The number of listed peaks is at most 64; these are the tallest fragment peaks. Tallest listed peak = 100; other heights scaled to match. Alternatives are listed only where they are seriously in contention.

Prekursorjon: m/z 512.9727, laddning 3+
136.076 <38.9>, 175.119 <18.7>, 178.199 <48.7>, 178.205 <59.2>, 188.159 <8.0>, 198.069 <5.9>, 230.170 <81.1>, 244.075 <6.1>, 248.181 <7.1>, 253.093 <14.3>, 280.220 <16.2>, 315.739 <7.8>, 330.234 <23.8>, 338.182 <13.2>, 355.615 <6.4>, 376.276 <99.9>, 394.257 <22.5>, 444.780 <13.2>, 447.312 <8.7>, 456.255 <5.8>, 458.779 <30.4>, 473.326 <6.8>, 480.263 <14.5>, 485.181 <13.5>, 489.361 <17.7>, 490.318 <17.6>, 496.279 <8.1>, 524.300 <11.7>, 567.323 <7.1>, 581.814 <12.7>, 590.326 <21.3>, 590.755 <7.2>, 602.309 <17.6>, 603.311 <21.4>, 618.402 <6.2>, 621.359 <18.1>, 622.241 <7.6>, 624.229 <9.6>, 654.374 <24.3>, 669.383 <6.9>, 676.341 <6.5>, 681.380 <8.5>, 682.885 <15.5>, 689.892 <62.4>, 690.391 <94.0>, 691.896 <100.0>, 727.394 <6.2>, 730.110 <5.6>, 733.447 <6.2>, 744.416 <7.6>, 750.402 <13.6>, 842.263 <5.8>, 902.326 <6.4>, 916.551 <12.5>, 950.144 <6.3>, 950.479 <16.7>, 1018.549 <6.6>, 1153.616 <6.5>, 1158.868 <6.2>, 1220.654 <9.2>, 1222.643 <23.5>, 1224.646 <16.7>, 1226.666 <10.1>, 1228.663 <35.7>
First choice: [TMT6plex]-K[TMT6plex]AEEMNK[TMT6plex] - 95%
Formula: C58[13C]12H120N13[15N]3O19S
Matched intensity: 25%
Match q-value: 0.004
Observed mass: 1535.896 Da
Order not shown by the fragments: A2-E3
Fragment ions: 230.170 [whole tag], 376.276 [y1], 394.257 [b3²⁺], 458.779 [b4²⁺], 490.318 [y2], 524.300 [b5²⁺], 621.359 [y3], 750.402 [y4], 916.551 [b4], 950.479 [y6]

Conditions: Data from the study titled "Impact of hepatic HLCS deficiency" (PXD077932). Sample: Mus musculus. Sample conditions: run type: fraction series; material: liver; genotype: Hlcs floxed; time: 24 h fasted; tmt mix: eGFP-injected control and iCre-injected Hlcs liver knockout; fraction: 5. The sample was digested using trypsin. Mass spectrometer: Orbitrap Fusion Lumos. Fragmentation method: HCD.